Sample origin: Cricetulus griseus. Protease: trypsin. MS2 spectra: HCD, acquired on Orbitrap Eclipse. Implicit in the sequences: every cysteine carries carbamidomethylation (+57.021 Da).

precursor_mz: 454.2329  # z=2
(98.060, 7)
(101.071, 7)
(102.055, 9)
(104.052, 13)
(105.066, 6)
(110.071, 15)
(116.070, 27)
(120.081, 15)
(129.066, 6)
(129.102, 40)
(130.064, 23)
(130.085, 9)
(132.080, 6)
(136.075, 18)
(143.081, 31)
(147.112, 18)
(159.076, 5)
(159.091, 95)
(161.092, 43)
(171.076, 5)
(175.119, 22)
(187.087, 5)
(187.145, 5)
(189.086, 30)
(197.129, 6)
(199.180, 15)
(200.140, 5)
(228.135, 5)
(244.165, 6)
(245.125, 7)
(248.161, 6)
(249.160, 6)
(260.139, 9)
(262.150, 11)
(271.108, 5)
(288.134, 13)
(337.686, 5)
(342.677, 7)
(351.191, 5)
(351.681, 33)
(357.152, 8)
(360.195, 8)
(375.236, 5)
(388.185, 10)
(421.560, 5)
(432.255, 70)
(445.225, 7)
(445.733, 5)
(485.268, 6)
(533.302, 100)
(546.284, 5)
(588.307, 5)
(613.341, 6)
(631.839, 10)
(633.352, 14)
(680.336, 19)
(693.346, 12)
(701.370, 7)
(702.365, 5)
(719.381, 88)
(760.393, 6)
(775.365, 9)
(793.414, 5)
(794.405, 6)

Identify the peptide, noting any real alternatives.
STWTGISR (very strong)

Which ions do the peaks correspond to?
* 175.119 = y(1)
* 262.150 = y(2)
* 375.236 = y(3)
* 432.255 = y(4)
* 533.302 = y(5)
* 719.381 = y(6)
* 360.195 = y(6)++
* 189.086 = b(2)
* 245.125 = y(2)-NH3
* 701.370 = y(6)-H2O
* 351.191 = y(6)-H2O++
* 351.681 = y(6)-NH3++
* 171.076 = b(2)-H2O
* 357.152 = b(3)-H2O
* 161.092 = a(2)
* 445.225 = precursor-H2O++
* 159.076 = int TG
* 260.139 = int TW-CO
* 288.134 = int TW
* 159.091 = Imm-W

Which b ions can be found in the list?
b2.

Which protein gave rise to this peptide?
Serine/threonine-protein phosphatase PGAM5, mitochondrial (I79_008141, G3HCD3), residues 227 to 234 (shared; other genes: 1).

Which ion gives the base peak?
The m/z 533.302 peak is y(5), meaning the last 5 residues (TGISR), charge 1+.

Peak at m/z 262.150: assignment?
Peak m/z 262.150 -> y(2): the last 2 residues (SR), charge 1+.